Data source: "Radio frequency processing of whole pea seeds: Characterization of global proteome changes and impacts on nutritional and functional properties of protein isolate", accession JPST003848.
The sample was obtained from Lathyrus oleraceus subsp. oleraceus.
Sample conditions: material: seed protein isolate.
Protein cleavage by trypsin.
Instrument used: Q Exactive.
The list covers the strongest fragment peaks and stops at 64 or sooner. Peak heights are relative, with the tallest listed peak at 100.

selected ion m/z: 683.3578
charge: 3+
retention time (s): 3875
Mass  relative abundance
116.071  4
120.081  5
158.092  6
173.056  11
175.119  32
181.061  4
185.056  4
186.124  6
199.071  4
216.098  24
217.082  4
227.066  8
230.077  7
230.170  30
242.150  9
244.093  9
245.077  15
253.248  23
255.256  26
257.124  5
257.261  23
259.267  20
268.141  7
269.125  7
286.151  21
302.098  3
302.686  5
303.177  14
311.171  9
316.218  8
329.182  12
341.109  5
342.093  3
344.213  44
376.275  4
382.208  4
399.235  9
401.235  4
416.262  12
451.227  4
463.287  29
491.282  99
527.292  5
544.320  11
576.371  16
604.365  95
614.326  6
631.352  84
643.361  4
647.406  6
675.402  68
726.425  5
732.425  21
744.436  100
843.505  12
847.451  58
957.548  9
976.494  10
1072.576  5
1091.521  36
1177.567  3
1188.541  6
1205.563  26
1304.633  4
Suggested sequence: (tmt)-NFLAGDEDNVISQIQR
Confidence: 0.99
Could also be: none found
Modified residues: a TMT 6/10/11-plex tag on the N-terminus; Molecular formula: C85[13C]4H143N24[15N]O30; Theoretical neutral mass: 2047.0537 Da; Mass error: -1.0 ppm; Matched intensity: 86%; Cleavages seen: 15 of 15; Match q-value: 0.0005
Peak annotations:
m/z 120.081: imm. F
m/z 158.092: y1-NH3
m/z 173.056: int. GD
m/z 175.119: y1
m/z 216.098: int. SQ
m/z 217.082: int. DE-CO
m/z 227.066: int. DE-H2O
m/z 230.077: int. DN
m/z 230.170: cleaved tag
m/z 242.150: int. QI
m/z 244.093: int. AGD
m/z 245.077: int. DE
m/z 286.151: y2-NH3
m/z 302.098: int. GDE
m/z 303.177: y2
m/z 311.171: int. ISQ-H2O
m/z 316.218: a1
m/z 329.182: int. ISQ
m/z 344.213: b1
m/z 399.235: y3-NH3
m/z 416.262: y3
m/z 463.287: a2
m/z 491.282: b2
m/z 527.292: y4-NH3
m/z 544.320: y4
m/z 576.371: a3
m/z 604.365: b3
m/z 614.326: y5-NH3
m/z 631.352: y5
m/z 647.406: a4
m/z 675.402: b4
m/z 726.425: y6-H2O
m/z 732.425: b5
m/z 744.436: y6
m/z 843.505: y7
m/z 847.451: b6
m/z 957.548: y8
m/z 976.494: b7
m/z 1072.576: y9
m/z 1091.521: b8
m/z 1177.567: a9
m/z 1188.541: b9-NH3
m/z 1205.563: b9
m/z 1304.633: b10